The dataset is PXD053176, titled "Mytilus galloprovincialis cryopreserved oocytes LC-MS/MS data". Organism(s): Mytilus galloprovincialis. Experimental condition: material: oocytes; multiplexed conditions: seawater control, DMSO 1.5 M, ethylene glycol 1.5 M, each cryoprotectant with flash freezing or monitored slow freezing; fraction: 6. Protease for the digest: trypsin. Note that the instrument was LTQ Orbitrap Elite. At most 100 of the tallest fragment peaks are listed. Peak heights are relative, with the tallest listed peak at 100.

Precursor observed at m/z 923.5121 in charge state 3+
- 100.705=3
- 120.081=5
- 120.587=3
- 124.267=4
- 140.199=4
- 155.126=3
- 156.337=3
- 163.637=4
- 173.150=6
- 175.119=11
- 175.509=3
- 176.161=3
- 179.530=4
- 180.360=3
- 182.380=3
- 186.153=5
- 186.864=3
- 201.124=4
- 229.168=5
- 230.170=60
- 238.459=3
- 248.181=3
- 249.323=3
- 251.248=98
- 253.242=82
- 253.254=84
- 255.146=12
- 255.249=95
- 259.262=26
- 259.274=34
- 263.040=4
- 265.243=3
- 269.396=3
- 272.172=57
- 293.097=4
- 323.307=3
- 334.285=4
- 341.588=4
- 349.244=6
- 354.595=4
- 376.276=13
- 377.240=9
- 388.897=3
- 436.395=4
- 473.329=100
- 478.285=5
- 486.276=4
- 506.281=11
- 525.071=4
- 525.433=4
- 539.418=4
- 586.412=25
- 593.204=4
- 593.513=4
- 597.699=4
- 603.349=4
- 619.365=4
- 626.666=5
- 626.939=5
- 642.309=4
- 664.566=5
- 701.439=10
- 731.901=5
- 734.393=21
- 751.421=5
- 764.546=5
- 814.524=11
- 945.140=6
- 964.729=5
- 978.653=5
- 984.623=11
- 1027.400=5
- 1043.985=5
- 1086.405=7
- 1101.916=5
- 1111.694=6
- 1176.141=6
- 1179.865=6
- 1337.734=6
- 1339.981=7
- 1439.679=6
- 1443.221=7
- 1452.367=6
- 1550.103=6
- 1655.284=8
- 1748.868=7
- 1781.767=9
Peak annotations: 376.276 = y1; 473.329 = y2; 586.412 = y3; 701.439 = y4; 814.524 = y5; 377.240 = b1; 506.281 = b2; 619.365 = b3; 734.393 = b4; 603.349 = b6++; 731.901 = b8++; 1111.694 = y8-CH4SO; 349.244 = a1; 478.285 = a2; 120.081 = Imm-F; 230.170 = intact tag
Proposed sequence: (tmt)-FELDK(tmt)NQEMTM(ox)LLDIPK(tmt)
Confidence in the match: weak
Other contenders: (tmt)-FELDK(tmt)NQEM(ox)TMLLDIPK(tmt) (weak)
Localization is not certain.
Source protein: Vitellogenin domain-containing protein (MGAL_10B068583, A0A8B6DJL7)
Protein's organism: Mytilus galloprovincialis
Measured neutral mass: 2767.514 Da